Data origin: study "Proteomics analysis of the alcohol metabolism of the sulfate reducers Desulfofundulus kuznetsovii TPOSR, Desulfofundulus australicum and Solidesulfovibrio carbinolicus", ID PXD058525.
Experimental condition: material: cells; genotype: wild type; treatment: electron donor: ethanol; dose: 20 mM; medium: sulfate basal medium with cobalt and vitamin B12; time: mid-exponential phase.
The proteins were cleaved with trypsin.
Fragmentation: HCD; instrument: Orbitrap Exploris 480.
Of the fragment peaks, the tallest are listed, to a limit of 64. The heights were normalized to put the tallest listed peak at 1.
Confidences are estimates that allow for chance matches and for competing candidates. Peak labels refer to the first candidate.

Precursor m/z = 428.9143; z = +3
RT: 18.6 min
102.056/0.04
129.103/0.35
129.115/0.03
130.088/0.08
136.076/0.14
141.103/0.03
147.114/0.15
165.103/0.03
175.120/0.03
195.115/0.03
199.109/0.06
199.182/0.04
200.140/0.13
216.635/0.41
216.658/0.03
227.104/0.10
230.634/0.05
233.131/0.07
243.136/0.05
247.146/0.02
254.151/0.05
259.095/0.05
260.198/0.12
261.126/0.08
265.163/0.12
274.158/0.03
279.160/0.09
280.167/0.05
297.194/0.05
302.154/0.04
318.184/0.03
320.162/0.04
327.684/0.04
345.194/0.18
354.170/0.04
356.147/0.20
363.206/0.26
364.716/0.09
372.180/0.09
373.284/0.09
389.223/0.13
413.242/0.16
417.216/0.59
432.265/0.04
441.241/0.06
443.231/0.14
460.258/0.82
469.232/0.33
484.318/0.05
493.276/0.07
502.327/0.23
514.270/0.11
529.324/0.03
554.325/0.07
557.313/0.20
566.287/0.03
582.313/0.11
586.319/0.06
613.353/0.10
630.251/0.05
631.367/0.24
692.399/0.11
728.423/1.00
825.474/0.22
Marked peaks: 147.114 is y(1) +K, 260.198 is y(2) +I, 373.284 is y(3) +L, 502.327 is y(4) +E, 631.367 is y(5) +E, 728.423 is y(6) +P, 364.716 is y(6) 2+, 825.474 is y(7) +P, 413.242 is y(7) 2+, 200.140 is b(2) +AK, 363.206 is b(3) +Y, 460.258 is b(4) +P, 230.634 is b(4) 2+, 557.313 is b(5) +P, 279.160 is b(5) 2+, 327.684 is b(6) 2+ +P, 129.103 is y(1)-H2O, 130.088 is y(1)-NH3, 484.318 is y(4)-H2O, 613.353 is y(5)-H2O, 345.194 is b(3)-H2O, 443.231 is b(4)-NH3, 432.265 is a(4), 195.115 is internal-PP, 199.109 is internal-PE-CO, 227.104 is internal-PE, 233.131 is internal-YP-CO, 243.136 is internal-EL, 259.095 is internal-EE, 261.126 is internal-YP, 354.170 is internal-EEL-H2O, 356.147 is internal-PEE, 372.180 is internal-EEL, 389.223 is internal-KYP, 469.232 is internal-PEEL, 566.287 is internal-PPEEL, 582.313 is internal-PEELI, 102.056 is immonium E, 136.076 is immonium Y
Sequences that fit:
  AKYPPPEELIK: very strong, 99%
Mods: none | Chemical formula: C61H97N13O17 | Precursor mass error: +6.6 ppm | Cleavages seen: 9 of 10 | Neutral mass: 1283.721 Da